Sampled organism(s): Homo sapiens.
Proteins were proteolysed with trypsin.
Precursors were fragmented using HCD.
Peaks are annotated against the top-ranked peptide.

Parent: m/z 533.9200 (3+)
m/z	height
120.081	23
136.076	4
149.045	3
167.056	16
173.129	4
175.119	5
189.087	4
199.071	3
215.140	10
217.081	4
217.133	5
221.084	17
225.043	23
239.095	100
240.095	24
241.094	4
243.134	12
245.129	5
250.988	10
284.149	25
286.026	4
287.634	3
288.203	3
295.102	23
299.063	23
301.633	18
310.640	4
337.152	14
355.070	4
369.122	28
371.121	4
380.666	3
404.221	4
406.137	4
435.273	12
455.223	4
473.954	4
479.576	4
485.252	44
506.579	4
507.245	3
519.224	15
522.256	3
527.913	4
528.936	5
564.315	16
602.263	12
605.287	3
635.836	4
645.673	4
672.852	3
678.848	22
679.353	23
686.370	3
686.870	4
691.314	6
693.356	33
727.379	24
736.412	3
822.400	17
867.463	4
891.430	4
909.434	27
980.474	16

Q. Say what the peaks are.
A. 175.119 is y1; 288.203 is y2; 435.273 is y3; 564.315 is y4; 693.356 is y5; 822.400 is y6; 909.434 is y7; 455.223 is y7++; 980.474 is y8; 406.137 is b4; 519.224 is b5; 691.314 is b7; 891.430 is y7-H2O; 602.263 is b6-H2O; 527.913 is parent-H2O+++; 120.081 is imm F

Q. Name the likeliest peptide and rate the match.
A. M[Oxidation]GSNLTASEEEFLR
P(correct): 90%

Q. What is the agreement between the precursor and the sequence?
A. The calculated m/z equals 533.9155; accordingly, the error equals +8.4 ppm.